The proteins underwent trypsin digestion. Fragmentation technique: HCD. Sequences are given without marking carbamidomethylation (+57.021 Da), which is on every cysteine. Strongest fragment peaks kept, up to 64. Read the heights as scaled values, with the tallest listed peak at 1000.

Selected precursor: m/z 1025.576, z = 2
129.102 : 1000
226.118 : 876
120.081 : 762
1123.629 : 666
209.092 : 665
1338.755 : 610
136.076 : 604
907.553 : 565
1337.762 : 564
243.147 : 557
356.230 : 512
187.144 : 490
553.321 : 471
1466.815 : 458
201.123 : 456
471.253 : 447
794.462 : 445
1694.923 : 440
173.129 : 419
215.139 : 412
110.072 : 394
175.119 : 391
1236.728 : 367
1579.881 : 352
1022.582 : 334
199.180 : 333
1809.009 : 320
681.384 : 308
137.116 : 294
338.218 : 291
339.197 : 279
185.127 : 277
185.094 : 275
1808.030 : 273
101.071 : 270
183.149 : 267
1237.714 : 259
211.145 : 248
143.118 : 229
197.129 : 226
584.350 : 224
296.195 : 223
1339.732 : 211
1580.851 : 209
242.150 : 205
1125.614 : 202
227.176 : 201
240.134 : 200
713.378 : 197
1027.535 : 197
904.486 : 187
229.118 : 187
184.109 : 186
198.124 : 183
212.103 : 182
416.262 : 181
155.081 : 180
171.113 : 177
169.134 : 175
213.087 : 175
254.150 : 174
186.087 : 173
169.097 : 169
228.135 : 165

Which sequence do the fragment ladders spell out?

In neutral form, the 2+ precursor at m/z 1025.576 has a mass of 2049.137 Da.

Start at 19.018 (water plus a proton) and follow the y series from the C-terminus:
y1 175.119: +156.101 = R
y3 416.262: +241.143 = a gap that fits L/I + Q (order open)
y4 553.321: +137.059 = H
y5 681.384: +128.063 = Q
y6 794.462: +113.078 = L/I
y7 907.553: +113.091 = L/I
y8 1022.582: +115.029 = D
y9 1123.629: +101.047 = T
y10 1236.728: +113.099 = L/I
y11 1337.762: +101.034 = T
y12 1466.815: +129.053 = E
y13 1579.881: +113.066 = L/I
y14 1694.923: +115.042 = D
Step from the final y ion to the whole peptide (MH+): 355.22 = a stretch that the mass alone does not identify

b ladder, read from the N-terminal end, beginning with a proton (1.007):
b2 243.147: +242.140 = a gap that fits E + L/I, or K + N (order open)
b3 356.230: +113.083 = L/I
b4 471.253: +115.023 = D
b5 584.350: +113.097 = L/I
b6 713.378: +129.028 = E

What the steps support is [242.140]LDLETLTDLLQH[241.143]R; they leave the rest open. Read L as L or I.

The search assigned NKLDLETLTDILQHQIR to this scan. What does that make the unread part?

242.140 Da is NK, whose residues add up to 242.138.
241.143 Da is QI, whose residues add up to 241.143.
Its calculated mass is 2049.122 Da, and the precursor gives 2049.137.

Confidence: 0.99
What each peak is: 101.07 imm Q; 110.07 imm H; 175.12 y1; 187.14 internal TL-CO; 197.13 internal TL-H2O; 199.18 internal IL-CO; 201.12 internal LD-CO; 215.14 internal TL; 226.12 b2-NH3; 227.18 internal IL; 229.12 internal LD; 242.15 internal LQ; 243.15 b2; 338.22 b3-H2O; 339.20 b3-NH3; 356.23 b3; 416.26 y3; 471.25 b4; 553.32 y4; 584.35 b5; 681.38 y5; 713.38 b6; 794.46 y6; 904.49 y15++; 907.55 y7; 1022.58 y8; 1123.63 y9; 1236.73 y10; 1337.76 y11; 1338.76 y11 M+1; 1466.82 y12; 1579.88 y13; 1694.92 y14; 1808.03 y15